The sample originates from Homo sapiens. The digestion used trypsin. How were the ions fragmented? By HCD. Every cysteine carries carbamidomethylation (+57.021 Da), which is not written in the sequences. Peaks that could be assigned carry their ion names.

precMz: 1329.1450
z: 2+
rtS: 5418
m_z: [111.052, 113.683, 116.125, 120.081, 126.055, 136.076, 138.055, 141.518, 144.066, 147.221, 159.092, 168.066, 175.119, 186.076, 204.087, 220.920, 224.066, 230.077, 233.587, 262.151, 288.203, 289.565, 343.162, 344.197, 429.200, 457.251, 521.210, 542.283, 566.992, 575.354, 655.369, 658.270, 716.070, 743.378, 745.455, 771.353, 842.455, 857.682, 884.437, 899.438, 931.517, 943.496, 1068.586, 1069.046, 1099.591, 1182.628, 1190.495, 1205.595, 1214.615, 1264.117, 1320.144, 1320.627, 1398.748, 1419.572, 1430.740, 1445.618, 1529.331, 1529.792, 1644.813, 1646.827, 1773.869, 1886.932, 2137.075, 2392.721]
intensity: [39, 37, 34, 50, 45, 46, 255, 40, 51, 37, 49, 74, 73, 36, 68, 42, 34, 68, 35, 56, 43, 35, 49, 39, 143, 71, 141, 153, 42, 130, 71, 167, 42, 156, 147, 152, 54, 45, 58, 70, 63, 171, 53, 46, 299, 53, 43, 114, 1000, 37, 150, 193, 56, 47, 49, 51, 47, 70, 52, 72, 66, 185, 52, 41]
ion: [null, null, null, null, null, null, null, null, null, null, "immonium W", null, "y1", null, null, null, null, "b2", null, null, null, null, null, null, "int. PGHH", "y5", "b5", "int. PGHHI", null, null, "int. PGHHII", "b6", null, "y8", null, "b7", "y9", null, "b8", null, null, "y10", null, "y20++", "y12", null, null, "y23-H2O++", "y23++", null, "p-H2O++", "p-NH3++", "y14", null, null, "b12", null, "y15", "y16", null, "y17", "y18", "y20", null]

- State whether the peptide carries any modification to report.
  No.

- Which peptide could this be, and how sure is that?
  NDPGHHIIEDMWLGVTVASQGPAGR (99%)

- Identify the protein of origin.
  Integrin alpha-3 (ITGA3, P26006), residues 112 to 136.

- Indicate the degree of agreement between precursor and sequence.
  Computed m/z 1329.1481, giving -2.3 ppm error.

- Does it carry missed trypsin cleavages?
  The peptide contains none.

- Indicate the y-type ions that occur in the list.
  y1, y5, y8, y9, y10, y12, y14, y15, y16, y17, y18, y20 and y23.